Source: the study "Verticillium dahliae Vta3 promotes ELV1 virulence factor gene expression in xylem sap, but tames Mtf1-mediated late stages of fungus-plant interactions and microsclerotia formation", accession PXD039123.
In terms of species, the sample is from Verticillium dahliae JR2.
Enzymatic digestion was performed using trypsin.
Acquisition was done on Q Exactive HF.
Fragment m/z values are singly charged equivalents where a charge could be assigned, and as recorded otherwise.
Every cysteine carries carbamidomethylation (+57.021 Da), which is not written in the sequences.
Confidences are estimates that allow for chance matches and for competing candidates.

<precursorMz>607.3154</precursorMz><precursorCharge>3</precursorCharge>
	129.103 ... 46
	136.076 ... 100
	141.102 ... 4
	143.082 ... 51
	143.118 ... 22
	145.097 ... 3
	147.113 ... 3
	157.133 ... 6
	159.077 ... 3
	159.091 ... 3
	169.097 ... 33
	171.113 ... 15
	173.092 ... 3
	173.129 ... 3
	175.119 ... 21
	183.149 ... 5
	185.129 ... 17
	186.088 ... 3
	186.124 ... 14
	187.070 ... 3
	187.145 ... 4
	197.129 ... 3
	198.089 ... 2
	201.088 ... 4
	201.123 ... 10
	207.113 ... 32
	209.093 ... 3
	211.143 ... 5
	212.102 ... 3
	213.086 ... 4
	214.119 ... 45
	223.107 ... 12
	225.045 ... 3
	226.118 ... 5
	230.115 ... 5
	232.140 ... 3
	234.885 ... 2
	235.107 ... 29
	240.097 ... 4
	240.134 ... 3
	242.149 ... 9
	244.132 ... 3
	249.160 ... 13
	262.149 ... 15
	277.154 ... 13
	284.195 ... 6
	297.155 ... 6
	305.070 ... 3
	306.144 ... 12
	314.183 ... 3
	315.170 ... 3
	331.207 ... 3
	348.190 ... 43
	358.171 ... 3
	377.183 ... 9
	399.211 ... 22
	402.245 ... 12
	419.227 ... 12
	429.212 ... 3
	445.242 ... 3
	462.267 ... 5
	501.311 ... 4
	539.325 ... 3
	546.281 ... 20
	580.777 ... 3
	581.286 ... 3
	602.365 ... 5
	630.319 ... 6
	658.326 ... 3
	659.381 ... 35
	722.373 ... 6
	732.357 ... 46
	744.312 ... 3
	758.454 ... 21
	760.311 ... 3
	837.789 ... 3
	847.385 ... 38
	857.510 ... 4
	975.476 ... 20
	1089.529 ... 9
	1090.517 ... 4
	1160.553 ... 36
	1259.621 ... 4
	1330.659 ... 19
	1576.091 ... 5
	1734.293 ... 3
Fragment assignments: 136.076 -> Y immonium, 143.082 -> b2+, 143.118 -> int(AV-CO), 157.133 -> int(LA-CO), 159.091 -> W immonium, 171.113 -> int(AV), 175.119 -> y1+, 185.129 -> int(LA), 186.088 -> int(AN), 186.124 -> a3+, 207.113 -> int(AY-CO), 214.119 -> b3+, 235.107 -> int(AY), 242.149 -> int(AVA), 249.160 -> int(YL-CO), 262.149 -> y2+, 277.154 -> int(YL), 284.195 -> int(LAV), 306.144 -> int(AAY), 314.183 -> int(ANK), 348.190 -> int(AYL), 358.171 -> y5-NH3++, 377.183 -> b4+, 399.211 -> y3+, 419.227 -> int(AAYL), 429.212 -> int(ANKD), 546.281 -> y4+, 580.777 -> y9++, 630.319 -> y10++, 722.373 -> y12++, 732.357 -> y5+, 847.385 -> y6+, 975.476 -> y7+, 1089.529 -> y8+, 1160.553 -> y9+, 1259.621 -> y10+, 1330.659 -> y11+
Best match: AAAYLAVANKDWFHSR (99%)
Elemental formula: C84H122N24O22; Monoisotopic mass: 1818.9166 Da; Mass error: +4.3 ppm; Share of listed intensity explained: 70%; Bonds covered: 14 of 15; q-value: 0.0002; Observed mass: 1818.924 Da